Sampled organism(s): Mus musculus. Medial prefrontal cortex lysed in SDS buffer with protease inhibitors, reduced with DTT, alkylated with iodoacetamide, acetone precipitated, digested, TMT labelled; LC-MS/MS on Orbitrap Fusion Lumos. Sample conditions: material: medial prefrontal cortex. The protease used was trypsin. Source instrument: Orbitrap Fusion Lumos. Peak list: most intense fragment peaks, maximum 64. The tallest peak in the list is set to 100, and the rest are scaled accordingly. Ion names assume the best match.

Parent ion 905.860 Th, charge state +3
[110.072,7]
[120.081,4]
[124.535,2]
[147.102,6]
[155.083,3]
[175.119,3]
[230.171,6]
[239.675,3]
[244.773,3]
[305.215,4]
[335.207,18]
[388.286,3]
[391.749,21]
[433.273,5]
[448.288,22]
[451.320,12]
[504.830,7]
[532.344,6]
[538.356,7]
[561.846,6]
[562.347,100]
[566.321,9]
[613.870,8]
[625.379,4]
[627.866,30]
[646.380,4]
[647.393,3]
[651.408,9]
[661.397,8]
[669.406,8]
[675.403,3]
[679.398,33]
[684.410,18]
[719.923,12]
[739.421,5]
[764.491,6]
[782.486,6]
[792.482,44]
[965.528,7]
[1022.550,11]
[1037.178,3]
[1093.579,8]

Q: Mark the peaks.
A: 451.32 y1 +K(+304.21) | 538.36 y2 +S | 625.38 y3 +S | 739.42 y4 +N | 965.53 y6 +PE | 1022.55 y7 +G | 1093.58 y8 +A | 433.27 b1 +(+304.21)-Q | 532.34 b2 +V | 669.41 b3 +H | 335.21 b3²⁺ | 782.49 b4 +L | 391.75 b4²⁺ | 448.29 b5²⁺ +L | 504.83 b6²⁺ +L | 562.35 b7²⁺ +D | 627.87 b8²⁺ +M | 684.41 b9²⁺ +L | 719.92 b10²⁺ +A | 675.40 b9-H2O²⁺ | 155.08 internal-GP | 110.07 imm H | 305.22 whole tag

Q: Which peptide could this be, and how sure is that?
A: (+304.21)-QVHLLLDMLAAIAGPENSSK(+304.21)
Chance of being right: 0.90

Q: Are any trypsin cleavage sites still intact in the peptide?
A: No site was missed.

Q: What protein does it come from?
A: Autophagy-related protein 2 homolog B (Atg2b, Q80XK6), residues 326 to 345.

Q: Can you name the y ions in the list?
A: y1, y2, y3, y4, y6, y7 and y8.